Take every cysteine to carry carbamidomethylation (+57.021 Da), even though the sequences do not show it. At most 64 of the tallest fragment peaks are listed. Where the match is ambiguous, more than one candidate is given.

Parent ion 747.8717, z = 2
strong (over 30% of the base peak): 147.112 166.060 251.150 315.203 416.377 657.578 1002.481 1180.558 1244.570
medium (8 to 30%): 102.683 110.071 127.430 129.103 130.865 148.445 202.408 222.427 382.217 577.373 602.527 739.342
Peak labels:
| m/z | ion |
|---|---|
| 110.071 | immonium H |
| 129.103 | y1-18 |
| 147.112 | y1 |
| 251.150 | b2 |
| 315.203 | y3 |
| 1002.481 | y9 |
| 1180.558 | b10 |
| 1244.570 | y11 |
Proposed sequence: IHNQPNM[Oxidation]SEIPAK (90%)
Modified residues: oxidation on M7
Calculated monoisotopic mass: 1493.7297 Da
Mass error: -0.5 ppm
Intensity explained: 54%
From protein: Protein MioC homolog (mioC, Q9KVY6)
Observed mass: 1493.729 Da
Residues whose order the peaks leave open: I1-H2, N3-Q4, P5-I10, P11-A12

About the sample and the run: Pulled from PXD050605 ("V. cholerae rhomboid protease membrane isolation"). organism=Vibrio cholerae O1 biovar El Tor str. N16961. Recorded for this sample: strain: N16961; material: membrane fraction; fraction: gel band 10. Protease used: trypsin. Instrument | Orbitrap Fusion Lumos.